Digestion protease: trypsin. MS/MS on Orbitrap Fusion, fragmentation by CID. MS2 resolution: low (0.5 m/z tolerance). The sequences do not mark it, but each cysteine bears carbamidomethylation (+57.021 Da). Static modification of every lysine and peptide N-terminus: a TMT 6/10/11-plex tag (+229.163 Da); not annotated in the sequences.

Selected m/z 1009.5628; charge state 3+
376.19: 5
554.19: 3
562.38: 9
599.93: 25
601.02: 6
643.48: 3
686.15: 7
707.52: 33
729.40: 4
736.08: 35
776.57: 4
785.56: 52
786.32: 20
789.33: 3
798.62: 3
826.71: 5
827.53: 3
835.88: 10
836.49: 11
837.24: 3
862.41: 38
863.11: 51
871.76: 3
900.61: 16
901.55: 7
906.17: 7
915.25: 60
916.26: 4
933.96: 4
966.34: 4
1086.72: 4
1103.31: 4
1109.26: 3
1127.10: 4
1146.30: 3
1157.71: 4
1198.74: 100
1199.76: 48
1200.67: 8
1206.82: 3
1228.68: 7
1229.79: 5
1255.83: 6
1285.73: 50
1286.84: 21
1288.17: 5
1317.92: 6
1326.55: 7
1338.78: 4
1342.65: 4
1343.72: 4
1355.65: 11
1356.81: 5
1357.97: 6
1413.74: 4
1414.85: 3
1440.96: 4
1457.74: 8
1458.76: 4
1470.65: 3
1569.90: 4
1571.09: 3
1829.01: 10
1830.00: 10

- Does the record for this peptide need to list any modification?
  No.

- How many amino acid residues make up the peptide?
  25 residues in total.

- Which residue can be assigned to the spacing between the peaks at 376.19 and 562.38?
  Gap of 186.19 observed, consistent with residue mass 186.08 for tryptophan (W).

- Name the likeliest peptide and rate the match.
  {"AGQTVTIWAANAGVTASPPTDLIWK": "near certain"}

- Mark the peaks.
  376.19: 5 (y1)
554.19: 3 (?)
562.38: 9 (y2)
599.93: 25 (y8++)
601.02: 6 (?)
643.48: 3 (y9++)
686.15: 7 (?)
707.52: 33 (b12++)
729.40: 4 (y11++)
736.08: 35 (b13++)
776.57: 4 (b14-H2O++)
785.56: 52 (b14++)
786.32: 20 (?)
789.33: 3 (?)
798.62: 3 (y13-H2O++)
826.71: 5 (?)
827.53: 3 (?)
835.88: 10 (b15++)
836.49: 11 (?)
837.24: 3 (?)
862.41: 38 (b16-H2O++)
863.11: 51 (?)
871.76: 3 (?)
900.61: 16 (b7)
901.55: 7 (b7 isotope)
906.17: 7 (b17-H2O++)
915.25: 60 (b17++)
916.26: 4 (?)
933.96: 4 (?)
966.34: 4 (?)
1086.72: 4 (b8)
1103.31: 4 (?)
1109.26: 3 (?)
1127.10: 4 (?)
1146.30: 3 (?)
1157.71: 4 (b9)
1198.74: 100 (y8)
1199.76: 48 (y8 isotope)
1200.67: 8 (?)
1206.82: 3 (?)
1228.68: 7 (b10)
1229.79: 5 (b10 isotope)
1255.83: 6 (?)
1285.73: 50 (y9)
1286.84: 21 (y9 isotope)
1288.17: 5 (?)
1317.92: 6 (?)
1326.55: 7 (?)
1338.78: 4 (y10-H2O)
1342.65: 4 (b11)
1343.72: 4 (b11 isotope)
1355.65: 11 (?)
1356.81: 5 (?)
1357.97: 6 (?)
1413.74: 4 (b12)
1414.85: 3 (b12 isotope)
1440.96: 4 (?)
1457.74: 8 (y11)
1458.76: 4 (y11 isotope)
1470.65: 3 (b13)
1569.90: 4 (b14)
1571.09: 3 (b14 isotope)
1829.01: 10 (b17)
1830.00: 10 (b17 isotope)

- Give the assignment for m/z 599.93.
  Ion: y8++. m/z: 599.93. Corresponds to the last 8 residues (PPTDLIWK), charge 2+.

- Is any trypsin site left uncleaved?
  No.

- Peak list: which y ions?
  y1, y2, y8, y9 and y11.